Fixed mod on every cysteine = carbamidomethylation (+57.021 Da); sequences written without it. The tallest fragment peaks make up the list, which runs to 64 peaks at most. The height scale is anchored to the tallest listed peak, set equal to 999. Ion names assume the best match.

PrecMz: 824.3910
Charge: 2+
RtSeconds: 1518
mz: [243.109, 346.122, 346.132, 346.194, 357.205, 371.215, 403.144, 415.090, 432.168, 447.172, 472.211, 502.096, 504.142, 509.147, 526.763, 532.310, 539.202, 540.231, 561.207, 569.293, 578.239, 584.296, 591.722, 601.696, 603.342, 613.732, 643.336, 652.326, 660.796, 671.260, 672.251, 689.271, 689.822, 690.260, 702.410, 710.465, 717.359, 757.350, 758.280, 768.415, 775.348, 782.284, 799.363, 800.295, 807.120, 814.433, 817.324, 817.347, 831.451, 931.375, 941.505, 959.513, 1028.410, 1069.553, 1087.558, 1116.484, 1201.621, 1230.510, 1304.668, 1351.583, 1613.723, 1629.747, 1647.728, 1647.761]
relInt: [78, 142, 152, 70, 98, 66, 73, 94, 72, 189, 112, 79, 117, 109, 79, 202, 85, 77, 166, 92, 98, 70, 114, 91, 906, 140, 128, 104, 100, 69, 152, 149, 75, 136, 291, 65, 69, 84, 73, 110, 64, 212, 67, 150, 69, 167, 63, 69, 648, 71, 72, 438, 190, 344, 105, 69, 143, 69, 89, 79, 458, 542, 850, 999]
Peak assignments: 532.310 -> y5, 603.342 -> y6, 702.410 -> y7, 831.451 -> y8, 959.513 -> y9, 1087.558 -> y10, 1201.621 -> y11, 346.122 -> b3, 447.172 -> b4, 561.207 -> b5, 689.271 -> b6, 817.324 -> b7, 1116.484 -> b10, 1230.510 -> b11, 814.433 -> y8-NH3, 941.505 -> y9-H2O, 1069.553 -> y10-H2O, 671.260 -> b6-H2O, 672.251 -> b6-NH3, 800.295 -> b7-NH3, 1028.410 -> b9-NH3, 243.109 -> NQ internal, 472.211 -> TNQQ internal
Potential peptides:
1. SEETNQQEVANSLAK, high
Modified residues: none | Theoretical neutral mass: 1646.7748 Da | Error: -4.4 ppm | Bond coverage: 9 of 14 | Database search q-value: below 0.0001 | Protein: DnaJ heat shock protein family (Hsp40) member C13 (DNAJC13, A0AAA9SZH0) | Position in protein: 1625-1639 | Stretches of unproven order: S1-E3, S12-K15

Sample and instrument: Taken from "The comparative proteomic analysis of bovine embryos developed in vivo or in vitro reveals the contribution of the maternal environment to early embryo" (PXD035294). The origin of the sample is Bos taurus. Enzyme: trypsin. MS instrument: timsTOF.